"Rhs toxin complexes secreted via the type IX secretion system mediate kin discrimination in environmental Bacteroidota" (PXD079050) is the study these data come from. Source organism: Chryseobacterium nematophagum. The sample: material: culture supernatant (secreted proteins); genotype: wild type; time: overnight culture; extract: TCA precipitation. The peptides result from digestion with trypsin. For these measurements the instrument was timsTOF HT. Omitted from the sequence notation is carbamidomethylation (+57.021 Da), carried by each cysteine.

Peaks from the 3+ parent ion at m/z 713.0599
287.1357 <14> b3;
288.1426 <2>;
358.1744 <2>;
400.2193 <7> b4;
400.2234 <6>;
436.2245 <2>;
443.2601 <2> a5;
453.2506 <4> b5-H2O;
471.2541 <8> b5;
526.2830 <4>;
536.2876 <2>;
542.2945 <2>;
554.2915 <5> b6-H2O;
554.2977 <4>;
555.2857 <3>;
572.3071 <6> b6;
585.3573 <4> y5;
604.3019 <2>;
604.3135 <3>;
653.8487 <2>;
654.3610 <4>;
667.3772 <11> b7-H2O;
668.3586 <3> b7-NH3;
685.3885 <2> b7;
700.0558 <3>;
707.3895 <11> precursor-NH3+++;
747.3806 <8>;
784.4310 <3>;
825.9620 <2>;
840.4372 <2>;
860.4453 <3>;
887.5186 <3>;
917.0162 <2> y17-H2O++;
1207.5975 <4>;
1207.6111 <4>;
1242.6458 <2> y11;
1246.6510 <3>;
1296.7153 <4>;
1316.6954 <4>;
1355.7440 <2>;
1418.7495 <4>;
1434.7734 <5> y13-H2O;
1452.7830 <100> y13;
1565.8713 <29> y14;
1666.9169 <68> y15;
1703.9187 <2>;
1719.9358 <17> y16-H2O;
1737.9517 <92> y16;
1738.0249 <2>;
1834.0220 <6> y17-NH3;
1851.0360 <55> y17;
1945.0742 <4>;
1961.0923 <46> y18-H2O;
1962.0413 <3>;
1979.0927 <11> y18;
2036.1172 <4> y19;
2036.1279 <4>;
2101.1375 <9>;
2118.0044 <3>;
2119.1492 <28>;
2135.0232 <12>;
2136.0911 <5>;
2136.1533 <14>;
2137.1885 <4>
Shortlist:
1. TGQLATIPISDQGRNPIEVK	uncertain
2. TGQIATIPISDQGRNPIEVK	uncertain
Observed mass: 2136.158 Da